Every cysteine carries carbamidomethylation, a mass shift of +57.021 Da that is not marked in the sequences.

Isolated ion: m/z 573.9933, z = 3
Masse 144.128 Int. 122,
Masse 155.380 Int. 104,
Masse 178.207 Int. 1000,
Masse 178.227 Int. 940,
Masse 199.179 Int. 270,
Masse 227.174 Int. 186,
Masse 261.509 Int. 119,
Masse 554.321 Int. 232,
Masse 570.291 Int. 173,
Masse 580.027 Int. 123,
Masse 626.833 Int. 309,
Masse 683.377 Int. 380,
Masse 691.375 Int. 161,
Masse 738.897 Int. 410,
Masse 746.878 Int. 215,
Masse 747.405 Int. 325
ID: ILQLLAETFHHK(gg)R
Est. probability: 99%
Mods: a diglycine remnant of ubiquitin on K12
Elemental formula: C78H126N24O20
Error: +0.0 ppm
Explained intensity: 48%
Order not shown by the fragments: A6-F9, H11-R13
Assigned peaks:
199.179 a2
227.174 b2
554.321 y3
570.291 y8^2+
626.833 y9^2+
683.377 y10^2+
691.375 y4
738.897 y11-NH3^2+
747.405 y11^2+

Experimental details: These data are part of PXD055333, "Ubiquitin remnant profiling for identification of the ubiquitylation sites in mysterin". Species sampled: Homo sapiens. Digestion enzyme: trypsin. Note that the data were acquired on Orbitrap Fusion Lumos with HCD fragmentation.